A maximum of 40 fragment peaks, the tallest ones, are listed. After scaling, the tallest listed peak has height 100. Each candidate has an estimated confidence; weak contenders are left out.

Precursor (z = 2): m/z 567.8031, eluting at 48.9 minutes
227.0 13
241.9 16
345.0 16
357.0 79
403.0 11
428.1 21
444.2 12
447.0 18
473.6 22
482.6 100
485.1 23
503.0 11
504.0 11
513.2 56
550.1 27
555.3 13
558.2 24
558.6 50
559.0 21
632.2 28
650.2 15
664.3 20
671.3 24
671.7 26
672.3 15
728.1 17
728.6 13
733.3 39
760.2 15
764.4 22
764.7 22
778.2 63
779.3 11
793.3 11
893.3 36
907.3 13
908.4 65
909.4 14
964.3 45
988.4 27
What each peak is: 357.0 y3, 485.1 y4, 632.2 y5, 733.3 y6, 893.3 y7, 447.0 y7++, 964.3 y8, 482.6 y8++, 241.9 b3, 503.0 b5, 650.2 b6, 778.2 b7, 988.4 b9, 760.2 b7-H2O, 558.6 p-H2O++, 779.3 b7 isotope
Best match: GIAC(cam)TFQPLK
Certainty: confident, 99%
PTMs: carbamidomethylation on C4 | Calculated mass: 1133.5903 Da | Precursor mass error: +1.2 ppm | Backbone bonds with an ion: 7 of 9 | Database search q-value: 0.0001 | Measured neutral mass: 1133.592 Da

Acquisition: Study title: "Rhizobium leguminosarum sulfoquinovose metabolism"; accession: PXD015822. The sample was sourced from Rhizobium cf. leguminosarum. Conditions of this sample: material: whole cell lysate; treatment: sulfoquinovose. Protein digestion was performed with trypsin. Spectra from LTQ Orbitrap Elite, fragmentation method CID. Fragments were measured at unit resolution, so match them within 0.5 m/z.